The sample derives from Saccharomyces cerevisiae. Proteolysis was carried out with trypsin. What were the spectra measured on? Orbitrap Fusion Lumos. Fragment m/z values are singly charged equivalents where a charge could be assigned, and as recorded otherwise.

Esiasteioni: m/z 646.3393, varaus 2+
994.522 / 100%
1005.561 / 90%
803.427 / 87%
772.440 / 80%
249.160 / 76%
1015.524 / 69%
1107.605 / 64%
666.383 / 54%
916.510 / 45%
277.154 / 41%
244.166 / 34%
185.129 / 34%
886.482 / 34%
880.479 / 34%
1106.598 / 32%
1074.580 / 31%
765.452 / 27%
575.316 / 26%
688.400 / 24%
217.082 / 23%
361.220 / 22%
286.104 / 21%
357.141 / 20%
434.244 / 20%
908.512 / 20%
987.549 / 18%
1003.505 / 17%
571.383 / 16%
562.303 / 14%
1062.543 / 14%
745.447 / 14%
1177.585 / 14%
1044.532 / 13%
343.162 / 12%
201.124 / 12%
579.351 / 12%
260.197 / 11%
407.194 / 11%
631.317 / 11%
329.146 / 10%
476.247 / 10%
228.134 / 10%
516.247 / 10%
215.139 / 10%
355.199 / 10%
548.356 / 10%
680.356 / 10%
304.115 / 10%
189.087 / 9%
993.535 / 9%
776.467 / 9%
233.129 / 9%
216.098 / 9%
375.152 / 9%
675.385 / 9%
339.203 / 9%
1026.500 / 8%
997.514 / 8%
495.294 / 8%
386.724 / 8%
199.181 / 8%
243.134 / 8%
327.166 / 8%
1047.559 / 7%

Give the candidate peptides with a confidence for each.
1) YLENPLQGVMK (prob. 0.99)

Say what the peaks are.
249.160 a2+ | 277.154 b2+ | 339.203 int PLQ | 386.724 y7++ | 434.244 y4+ | 495.294 int PLQGV | 562.303 y5+ | 675.385 y6+ | 772.440 y7+ | 886.482 y8+ | 1015.524 y9+

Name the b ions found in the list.
b2.